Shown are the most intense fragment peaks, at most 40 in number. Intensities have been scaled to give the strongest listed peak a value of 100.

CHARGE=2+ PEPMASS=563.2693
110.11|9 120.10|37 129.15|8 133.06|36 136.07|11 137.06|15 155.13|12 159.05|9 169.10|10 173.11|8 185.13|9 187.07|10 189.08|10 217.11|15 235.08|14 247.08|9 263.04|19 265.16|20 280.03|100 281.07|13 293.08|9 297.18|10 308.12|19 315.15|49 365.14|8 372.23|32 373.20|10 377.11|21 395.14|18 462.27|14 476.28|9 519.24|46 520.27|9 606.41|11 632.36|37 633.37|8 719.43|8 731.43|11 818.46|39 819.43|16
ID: C[Carbamidomethyl]FSVLGFC[Carbamidomethyl]K[Label:13C(6)15N(2)]
How sure: 0.99
Alternatives: none
Precursor mass error: +0.2 ppm; Intensity explained: 66%; Protein: X-ray repair cross-complementing protein 5 (XRCC5, P13010); Position in protein: 339-347; Protein's organism: Homo sapiens; Precursor neutral mass: 1124.524 Da; Residues whose order the peaks leave open: C1-F2
Explained peaks: 120.10 immonium F, 133.06 a1+, 137.06 y1-H2O+, 155.13 y1+, 280.03 a2+, 297.18 y2-H2O+, 308.12 b2+, 315.15 y2+, 377.11 b3-H2O+, 395.14 b3+, 462.27 y3+, 476.28 b4-H2O+, 519.24 y4+, 520.27 y4+ isotope, 632.36 y5+, 633.37 y5+ isotope, 731.43 y6+, 818.46 y7+, 819.43 y7+ isotope

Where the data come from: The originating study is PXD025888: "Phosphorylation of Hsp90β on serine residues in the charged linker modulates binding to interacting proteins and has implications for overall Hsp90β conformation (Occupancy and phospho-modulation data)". Species sampled: Homo sapiens. Mass spectrometer: Orbitrap Fusion. MS2 resolution: low (0.5 m/z tolerance).